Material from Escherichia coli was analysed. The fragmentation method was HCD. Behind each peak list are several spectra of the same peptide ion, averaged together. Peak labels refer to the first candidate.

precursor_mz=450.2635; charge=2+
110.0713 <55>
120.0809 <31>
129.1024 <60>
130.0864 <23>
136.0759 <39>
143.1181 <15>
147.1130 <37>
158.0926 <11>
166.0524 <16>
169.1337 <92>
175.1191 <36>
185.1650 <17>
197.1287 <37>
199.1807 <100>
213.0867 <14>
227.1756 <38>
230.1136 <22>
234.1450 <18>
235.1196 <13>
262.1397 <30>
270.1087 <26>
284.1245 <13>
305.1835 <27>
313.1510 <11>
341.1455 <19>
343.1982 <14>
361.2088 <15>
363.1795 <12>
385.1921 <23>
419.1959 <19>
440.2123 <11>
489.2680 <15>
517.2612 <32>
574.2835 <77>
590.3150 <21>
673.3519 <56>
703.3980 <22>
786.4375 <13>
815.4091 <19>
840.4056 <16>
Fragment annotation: 147.1130: y1 +K, 262.1397: y2 +D, 361.2088: y3 +V, 489.2680: y5 +GA, 590.3150: y6 +T, 703.3980: y7 +L, 197.1287: b2 +PV, 129.1024: y1-H2O, 130.0864: y1-NH3, 343.1982: y3-H2O, 169.1337: a2, 230.1136: TGA internal
Leading candidate: PVLTGAVDK
Estimated probability: 0.98
Calculated monoisotopic mass: 898.5124 Da
From protein: 2,3-bisphosphoglycerate-independent phosphoglycerate mutase (gpmI, P37689)
Residues: 97-105
Protein's organism: Escherichia coli
Order not fixed by the main ion series: P1-V2, G5-A6
Further peaks fit a co-eluting peptide: ILVGPDASK (2+), giving 227.1756: b2, 234.1450: y2, 305.1835: y3, 517.2612: y5, 574.2835: y6, 673.3519: y7, 786.4375: y8